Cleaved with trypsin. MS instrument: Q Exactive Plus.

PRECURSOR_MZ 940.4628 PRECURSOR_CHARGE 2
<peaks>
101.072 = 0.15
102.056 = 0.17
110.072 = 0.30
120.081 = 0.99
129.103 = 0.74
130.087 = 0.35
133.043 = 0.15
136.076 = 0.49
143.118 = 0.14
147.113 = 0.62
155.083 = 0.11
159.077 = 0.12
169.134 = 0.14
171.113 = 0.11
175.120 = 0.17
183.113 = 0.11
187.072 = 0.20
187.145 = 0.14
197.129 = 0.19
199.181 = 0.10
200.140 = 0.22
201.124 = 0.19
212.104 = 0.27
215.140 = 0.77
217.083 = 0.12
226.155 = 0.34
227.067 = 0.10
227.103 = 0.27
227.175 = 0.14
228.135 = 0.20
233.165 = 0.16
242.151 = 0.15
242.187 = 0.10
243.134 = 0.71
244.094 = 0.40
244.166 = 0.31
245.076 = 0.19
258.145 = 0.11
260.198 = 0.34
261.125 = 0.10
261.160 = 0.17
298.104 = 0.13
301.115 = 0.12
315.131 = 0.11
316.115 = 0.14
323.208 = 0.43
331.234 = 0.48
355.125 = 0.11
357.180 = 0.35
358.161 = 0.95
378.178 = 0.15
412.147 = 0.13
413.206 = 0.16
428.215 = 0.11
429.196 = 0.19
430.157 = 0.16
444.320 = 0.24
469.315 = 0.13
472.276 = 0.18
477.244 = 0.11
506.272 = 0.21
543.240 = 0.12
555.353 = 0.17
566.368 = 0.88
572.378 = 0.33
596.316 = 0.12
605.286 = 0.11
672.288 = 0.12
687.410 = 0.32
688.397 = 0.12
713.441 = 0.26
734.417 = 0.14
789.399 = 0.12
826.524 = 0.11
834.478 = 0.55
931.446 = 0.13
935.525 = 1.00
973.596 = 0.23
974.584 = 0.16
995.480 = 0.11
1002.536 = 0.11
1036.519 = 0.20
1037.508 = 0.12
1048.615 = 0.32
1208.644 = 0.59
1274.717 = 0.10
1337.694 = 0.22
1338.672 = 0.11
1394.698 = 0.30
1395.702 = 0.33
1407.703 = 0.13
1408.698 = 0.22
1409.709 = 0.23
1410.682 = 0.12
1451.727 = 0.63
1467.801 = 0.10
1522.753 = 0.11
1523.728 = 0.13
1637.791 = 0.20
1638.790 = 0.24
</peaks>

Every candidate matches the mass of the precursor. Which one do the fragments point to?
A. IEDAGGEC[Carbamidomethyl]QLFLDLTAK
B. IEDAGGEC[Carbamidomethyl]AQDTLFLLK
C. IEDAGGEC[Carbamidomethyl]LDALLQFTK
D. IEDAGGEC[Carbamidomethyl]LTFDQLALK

D, which is IEDAGGEC[Carbamidomethyl]LTFDQLALK. Matched fragment ions of the b and y series: 13 for A, 14 for B, 14 for C and 20 for D.

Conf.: 99%
Fragment ions: y1 147.113, y2 260.198, y3 331.234, y4 444.320, y5 572.378, y6 687.410, y7 834.478, y8 935.525, y9 1048.615, y10 1208.644, y11 1337.694, y12 1394.698, y13 1451.727, y14 1522.753, y15 1637.791, b2 243.134, b3 358.161, b4 429.196, b6 543.240, b7 672.288, y1-H2O 129.103, y1-NH3 130.087, y2-H2O 242.187, y5-NH3 555.353, y10-NH3²⁺ 596.316, a2 215.140, p-H2O²⁺ 931.446, int DA-CO 159.077, int DA 187.072, int ED-CO 217.083, int ED-H2O 227.067, int QL 242.151, int DQ 244.094, int ED 245.076, int EDA-H2O 298.104, int DAGG 301.115, int AGGE 315.131, int EDA 316.115, int DQL 357.180, int DQLA 428.215, immonium Q 101.072, immonium E 102.056, immonium F 120.081, immonium C(cam) 133.043, y12 M+1 1395.702, y15 M+1 1638.790